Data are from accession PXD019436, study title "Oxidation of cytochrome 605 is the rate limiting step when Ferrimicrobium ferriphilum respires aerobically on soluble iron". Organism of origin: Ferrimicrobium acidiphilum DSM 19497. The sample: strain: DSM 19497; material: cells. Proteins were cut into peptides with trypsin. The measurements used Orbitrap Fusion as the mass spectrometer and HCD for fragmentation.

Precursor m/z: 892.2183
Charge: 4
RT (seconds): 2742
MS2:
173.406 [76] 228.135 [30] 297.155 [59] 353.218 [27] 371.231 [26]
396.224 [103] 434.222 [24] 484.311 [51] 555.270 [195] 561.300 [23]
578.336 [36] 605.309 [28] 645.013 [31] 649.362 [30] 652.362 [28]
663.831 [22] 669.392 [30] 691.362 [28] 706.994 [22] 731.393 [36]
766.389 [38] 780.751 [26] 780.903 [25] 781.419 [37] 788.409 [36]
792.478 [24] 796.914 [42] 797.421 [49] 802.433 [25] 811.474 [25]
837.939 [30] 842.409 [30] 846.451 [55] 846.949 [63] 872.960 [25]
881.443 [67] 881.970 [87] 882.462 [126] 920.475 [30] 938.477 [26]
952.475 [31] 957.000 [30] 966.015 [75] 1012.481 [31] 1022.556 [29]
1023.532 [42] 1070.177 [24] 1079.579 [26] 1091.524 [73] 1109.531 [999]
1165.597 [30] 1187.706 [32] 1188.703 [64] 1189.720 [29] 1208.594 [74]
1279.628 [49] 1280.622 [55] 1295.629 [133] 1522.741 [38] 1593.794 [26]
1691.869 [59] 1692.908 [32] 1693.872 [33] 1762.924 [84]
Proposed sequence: AVSLLNAAAGNGIAHTMVAPALNLSVPMW[+3.9949]GLSGTEK (fairly high)
Formula: C156H257N43O48S2
Theoretical neutral mass: 3564.8433 Da
Mass error: +0.2 ppm
Matched intensity: 71%
Bond coverage: 19 of 35
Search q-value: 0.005
Protein's organism: Ferrimicrobium acidiphilum
Neutral mass: 3564.844 Da
Fragment assignments: 434.222 (y(4)) | 691.362 (y(7)) | 881.443 (y(8)) | 1012.481 (y(9)) | 1109.531 (y(10)) | 555.270 (y(10)²⁺) | 1208.594 (y(11)) | 1295.629 (y(12)) | 1522.741 (y(14)) | 1165.597 (y(35)³⁺) | 371.231 (b(4)) | 484.311 (b(5)) | 669.392 (b(7)) | 811.474 (b(9)) | 731.393 (b(16)²⁺) | 796.914 (b(17)²⁺) | 1691.869 (b(18)) | 846.451 (b(18)²⁺) | 1762.924 (b(19)) | 881.970 (b(19)²⁺) | 966.015 (b(21)²⁺) | 1022.556 (b(22)²⁺) | 1079.579 (b(23)²⁺) | 1091.524 (y(10)-H2O) | 353.218 (b(4)-H2O) | 652.362 (b(7)-NH3) | 788.409 (b(17)-NH3²⁺) | 837.939 (b(18)-NH3²⁺) | 872.960 (b(19)-H2O²⁺) | 957.000 (b(21)-H2O²⁺) | 228.135 (internal-LN) | 396.224 (internal-PALN) | 797.421 (b(17)²⁺ isotope) | 846.949 (b(18)²⁺ isotope)